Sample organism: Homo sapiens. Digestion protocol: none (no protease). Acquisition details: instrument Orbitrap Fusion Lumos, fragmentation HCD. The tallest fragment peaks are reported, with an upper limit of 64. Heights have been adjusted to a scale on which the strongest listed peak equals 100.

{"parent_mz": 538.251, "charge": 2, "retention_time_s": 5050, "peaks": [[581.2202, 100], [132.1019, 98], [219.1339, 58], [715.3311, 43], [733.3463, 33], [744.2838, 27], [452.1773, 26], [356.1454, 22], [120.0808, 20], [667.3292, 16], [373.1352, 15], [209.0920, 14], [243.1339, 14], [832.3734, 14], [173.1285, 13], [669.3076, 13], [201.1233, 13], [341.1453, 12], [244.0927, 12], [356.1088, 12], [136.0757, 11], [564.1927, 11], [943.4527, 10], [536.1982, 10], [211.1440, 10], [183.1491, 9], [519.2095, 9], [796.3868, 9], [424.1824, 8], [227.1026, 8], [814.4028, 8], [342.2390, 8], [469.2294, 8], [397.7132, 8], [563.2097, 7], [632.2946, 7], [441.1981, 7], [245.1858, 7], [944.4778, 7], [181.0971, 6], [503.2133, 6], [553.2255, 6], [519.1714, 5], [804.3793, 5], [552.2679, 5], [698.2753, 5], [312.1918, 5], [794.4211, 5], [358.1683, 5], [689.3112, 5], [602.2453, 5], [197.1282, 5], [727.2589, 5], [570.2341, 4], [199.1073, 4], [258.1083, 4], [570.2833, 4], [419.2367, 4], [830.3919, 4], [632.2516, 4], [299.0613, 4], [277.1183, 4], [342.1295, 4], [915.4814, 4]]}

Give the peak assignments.
  132.1019 y1 +L
  219.1339 y2 +S
  209.0920 b2 +(-17.03)-QP
  452.1773 b4 +DQ
  581.2202 b5 +E
  744.2838 b6 +Y
  201.1233 y2-H2O
  563.2097 b5-H2O
  564.1927 b5-NH3
  727.2589 b6-NH3
  181.0971 a2
  424.1824 a4
  553.2255 a5
  244.0927 DQ internal
  258.1083 QE internal
  341.1453 PDQ internal
  373.1352 DQE internal
  536.1982 DQEY internal
  136.0757 imm Y

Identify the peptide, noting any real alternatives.
(-17.03)-QPDQEYLSL, 0.99

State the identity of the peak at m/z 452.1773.
The signal at m/z 452.1773 is annotated b4: the first 4 residues (QPDQ), charge 1+.

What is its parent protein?
Transcription factor Spi-C (SPIC, Q8N5J4), residues 218 to 226.